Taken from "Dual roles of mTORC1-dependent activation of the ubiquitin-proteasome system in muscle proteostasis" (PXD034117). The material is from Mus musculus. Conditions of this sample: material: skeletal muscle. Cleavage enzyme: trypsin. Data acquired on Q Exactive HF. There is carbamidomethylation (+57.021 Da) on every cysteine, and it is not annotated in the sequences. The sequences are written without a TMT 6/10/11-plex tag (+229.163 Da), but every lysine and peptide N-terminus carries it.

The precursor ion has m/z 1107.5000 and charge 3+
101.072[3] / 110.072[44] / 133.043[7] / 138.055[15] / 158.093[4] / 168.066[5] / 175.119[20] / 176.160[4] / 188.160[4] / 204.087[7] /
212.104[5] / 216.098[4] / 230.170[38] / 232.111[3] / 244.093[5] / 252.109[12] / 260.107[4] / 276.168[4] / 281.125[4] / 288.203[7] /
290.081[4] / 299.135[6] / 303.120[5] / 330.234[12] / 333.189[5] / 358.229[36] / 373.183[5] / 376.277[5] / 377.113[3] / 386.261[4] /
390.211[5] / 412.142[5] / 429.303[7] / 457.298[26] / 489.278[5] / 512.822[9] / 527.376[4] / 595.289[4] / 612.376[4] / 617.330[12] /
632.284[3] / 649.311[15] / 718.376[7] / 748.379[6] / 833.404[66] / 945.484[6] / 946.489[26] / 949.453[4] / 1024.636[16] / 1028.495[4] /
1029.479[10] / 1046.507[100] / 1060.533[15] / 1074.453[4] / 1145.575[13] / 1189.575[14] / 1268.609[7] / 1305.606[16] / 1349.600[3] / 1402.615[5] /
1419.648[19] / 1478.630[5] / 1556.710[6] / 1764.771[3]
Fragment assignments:
101.072  imm. Q
110.072  imm. H
133.043  imm. C(cam)
158.093  y1-NH3+
175.119  y1+
212.104  PN internal
216.098  NT internal
230.170  cleaved tag
232.111  VC-CO internal
244.093  NE internal
252.109  HN internal
260.107  VC internal
276.168  y2+
281.125  PNS-H2O internal
290.081  EC internal
299.135  PNS internal
330.234  a1+
358.229  b1+
373.183  y3-NH3+
377.113  CTD internal
390.211  y3+
412.142  HNC internal
429.303  a2+
457.298  b2+
489.278  y4+
617.330  b3+
632.284  y5-NH3+
649.311  y5+
718.376  b4+
748.379  y6+
833.404  b5+
946.489  b6+
949.453  y8+
1028.495  y9-H2O+
1029.479  y9-NH3+
1046.507  y9+
1060.533  b7+
1145.575  y10+
1189.575  b8+
1305.606  y11+
1349.600  b9+
1402.615  y12-NH3+
1419.648  y12+
1556.710  y13+
1764.771  b13+
Best candidate: QVCTDINECETGQHNCVPNSVCVNTR (99%)
Modified residues: only the fixed ones
Theoretical neutral mass: 3319.4641 Da
Precursor error: +4.2 ppm
Residues the ladder does not order: E10-Q13, N19-S20